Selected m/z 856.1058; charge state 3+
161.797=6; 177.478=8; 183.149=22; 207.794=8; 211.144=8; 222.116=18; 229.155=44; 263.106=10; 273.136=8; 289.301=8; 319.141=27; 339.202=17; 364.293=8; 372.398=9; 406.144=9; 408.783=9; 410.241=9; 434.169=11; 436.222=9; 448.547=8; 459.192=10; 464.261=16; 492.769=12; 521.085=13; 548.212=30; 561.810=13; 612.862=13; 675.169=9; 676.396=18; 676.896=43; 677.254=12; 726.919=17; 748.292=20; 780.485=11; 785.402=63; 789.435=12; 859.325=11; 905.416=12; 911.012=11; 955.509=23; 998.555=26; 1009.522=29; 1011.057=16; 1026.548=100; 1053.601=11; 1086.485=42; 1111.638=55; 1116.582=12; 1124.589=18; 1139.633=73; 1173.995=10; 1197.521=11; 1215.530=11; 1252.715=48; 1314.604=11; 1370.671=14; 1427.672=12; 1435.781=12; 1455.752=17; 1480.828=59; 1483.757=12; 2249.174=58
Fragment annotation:
319.141 y(2)+
434.169 y(3)+
548.212 y(5)+
677.254 y(6)+
748.292 y(7)+
1086.485 y(10)+
1215.530 y(11)+
1314.604 y(12)+
1427.672 y(13)+
785.402 b(6)+
955.509 b(8)+
1026.548 b(9)+
1139.633 b(10)+
1252.715 b(11)+
676.396 b(12)++
1480.828 b(13)+
1124.589 b(21)++
859.325 y(8)-NH3+
1197.521 y(11)-H2O+
1009.522 b(9)-NH3+
561.810 b(10)-NH3++
998.555 a(9)+
1111.638 a(10)+
183.149 int PI-CO
211.144 int PI
339.202 int PIQ
410.241 int PIQA
Best match: KRRDNDVAAIIVEPIQAEGGDHY - 99%
Theoretical neutral mass: 2565.2936 Da | Precursor error: +0.8 ppm | Bonds covered: 12 of 22 | Stretches of unproven order: K1-D6, V7-A8, P14-Q16, H22-Y23

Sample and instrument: The material is from Caenorhabditis elegans. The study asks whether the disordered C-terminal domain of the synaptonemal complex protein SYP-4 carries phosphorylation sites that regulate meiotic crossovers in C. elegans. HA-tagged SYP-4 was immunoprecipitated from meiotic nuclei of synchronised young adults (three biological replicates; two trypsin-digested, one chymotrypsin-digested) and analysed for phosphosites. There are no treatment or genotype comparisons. Sample details: strain: syp-4::ha(ie29); gfp::cosa-1(meIs8); genotype: HA-tagged SYP-4, GFP-tagged COSA-1; material: meiotic nuclei from germline; time: young adult (48 hours after L1); medium: peptone-enriched nematode growth medium with E. coli OP50; treatment: bait: anti-HA antibody (SYP-4::HA); extract: anti-HA immunoprecipitation, in-gel digestion. The protease used was chymotrypsin.